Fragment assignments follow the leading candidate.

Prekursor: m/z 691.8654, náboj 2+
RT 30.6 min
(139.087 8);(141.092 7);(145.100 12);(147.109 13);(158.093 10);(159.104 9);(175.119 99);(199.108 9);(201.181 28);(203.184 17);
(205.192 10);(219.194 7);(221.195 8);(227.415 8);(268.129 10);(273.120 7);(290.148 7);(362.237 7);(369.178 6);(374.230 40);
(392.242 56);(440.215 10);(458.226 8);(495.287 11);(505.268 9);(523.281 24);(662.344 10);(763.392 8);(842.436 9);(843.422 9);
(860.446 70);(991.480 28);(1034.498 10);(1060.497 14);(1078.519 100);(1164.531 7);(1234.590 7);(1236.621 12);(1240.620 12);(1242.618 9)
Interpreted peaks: 158.093: y(1)-NH3+ | 175.119: y(1)+ | 199.108: internal-PT | 273.120: y(2)-NH3+ | 290.148: y(2)+ | 392.242: b(1)+ | 458.226: internal-PTSTA | 495.287: a(2)+ | 505.268: b(2)-H2O+ | 523.281: b(2)+ | 662.344: y(6)+ | 763.392: y(7)+ | 842.436: y(8)-H2O+ | 843.422: y(8)-NH3+ | 860.446: y(8)+ | 991.480: y(9)+
Likeliest peptide: [iTRAQ8plex]-SMPTSTALDR, probability 0.99
Modifications: an iTRAQ 8-plex tag on the N-terminus; Formula: C50[13C]7H99N16[15N]O20S; Precursor mass error: -1.1 ppm; Explained intensity: 50%; Bonds covered: 6 of 9; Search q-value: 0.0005; Observed mass: 1381.716 Da; Order taken from the database: S5-L8

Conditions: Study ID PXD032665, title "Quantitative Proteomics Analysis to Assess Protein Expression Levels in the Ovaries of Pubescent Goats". Organism(s): Capra hircus. Sample conditions: strain: Anhui white goat; material: ovary; itraq mix: prepubertal and pubertal ovaries. Cleaved with trypsin. The instrument in this experiment was Q Exactive HF.